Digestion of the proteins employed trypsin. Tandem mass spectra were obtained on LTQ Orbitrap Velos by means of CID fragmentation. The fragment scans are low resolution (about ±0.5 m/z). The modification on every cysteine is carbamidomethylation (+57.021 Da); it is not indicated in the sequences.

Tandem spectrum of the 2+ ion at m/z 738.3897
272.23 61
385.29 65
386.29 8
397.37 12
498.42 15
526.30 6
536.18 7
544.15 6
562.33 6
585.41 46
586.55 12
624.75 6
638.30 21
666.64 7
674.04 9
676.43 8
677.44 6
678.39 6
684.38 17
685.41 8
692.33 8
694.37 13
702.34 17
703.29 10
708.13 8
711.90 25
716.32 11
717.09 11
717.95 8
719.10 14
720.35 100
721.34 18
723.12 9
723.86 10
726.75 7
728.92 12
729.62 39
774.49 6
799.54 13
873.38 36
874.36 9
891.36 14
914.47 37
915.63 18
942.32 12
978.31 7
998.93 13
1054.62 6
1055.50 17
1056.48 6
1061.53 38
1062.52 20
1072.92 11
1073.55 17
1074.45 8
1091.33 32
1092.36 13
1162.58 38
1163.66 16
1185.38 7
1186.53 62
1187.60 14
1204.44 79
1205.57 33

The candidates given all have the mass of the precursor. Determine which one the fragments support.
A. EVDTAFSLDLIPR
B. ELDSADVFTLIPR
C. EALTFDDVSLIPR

Answer C: EALTFDDVSLIPR. Match counts for b and y ions: 9 for A, 7 for B and 17 for C.

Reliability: 0.99
Peak labels:
- y2, 272.23
- y3, 385.29
- y4, 498.42
- y5, 585.41
- y6, 684.38
- y7, 799.54
- y8, 914.47
- y9, 1061.53
- y10, 1162.58
- y11(2+), 638.30
- y12(2+), 674.04
- b5, 562.33
- b8, 891.36
- b9, 978.31
- b10, 1091.33
- b11, 1204.44
- b4-H2O, 397.37
- b5-H2O, 544.15
- b7-H2O, 774.49
- b8-H2O, 873.38
- b10-H2O, 1073.55
- b11-H2O, 1186.53
- precursor-H2O(2+), 729.62
- y3 13C, 386.29
- y5 13C, 586.55
- y6 13C, 685.41
- b8-H2O 13C, 874.36
- y8 13C, 915.63
- y9 13C, 1062.52
- b10-H2O 13C, 1074.45
- b10 13C, 1092.36
- y10 13C, 1163.66
- b11-H2O 13C, 1187.60
- b11 13C, 1205.57